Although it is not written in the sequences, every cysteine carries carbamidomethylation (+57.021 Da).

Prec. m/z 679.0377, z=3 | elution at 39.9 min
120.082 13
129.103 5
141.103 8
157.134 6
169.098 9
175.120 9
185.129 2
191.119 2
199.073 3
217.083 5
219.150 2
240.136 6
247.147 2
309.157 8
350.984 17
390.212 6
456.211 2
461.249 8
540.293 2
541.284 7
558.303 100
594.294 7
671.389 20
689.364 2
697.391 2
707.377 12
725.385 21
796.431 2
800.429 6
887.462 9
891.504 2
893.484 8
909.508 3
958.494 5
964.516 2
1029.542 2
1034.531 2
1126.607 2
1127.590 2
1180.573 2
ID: ALPPGTTGTLPAASELPASQR 99%
PTMs: none
Formula: C88H147N25O30
Calculated mass: 2034.0746 Da
Mass error: +8.2 ppm
Intensity explained: 66%
Backbone bonds with an ion: 12 of 20
Species: Homo sapiens
Measured neutral mass: 2034.091 Da
Residues the ladder does not order: A1-L2, P3-T9, S19-Q20
Explained peaks: PA-28 internal = 141.103, a2 = 157.134, PA internal = 169.098, y1 = 175.120, b2 = 185.129, SE-18 internal = 199.073, SE internal = 217.083, PAA internal = 240.136, y3 = 390.212, PAASE internal = 456.211, y4 = 461.249, y5-18 = 540.293, y5-17 = 541.284, y5 = 558.303, y6 = 671.389, b9 = 796.431, y7 = 800.429, y8 = 887.462, b10-18 = 891.504, b10 = 909.508, y9 = 958.494, y10 = 1029.542

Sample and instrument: The sample was obtained from Homo sapiens. The experiment used HCD for fragmentation.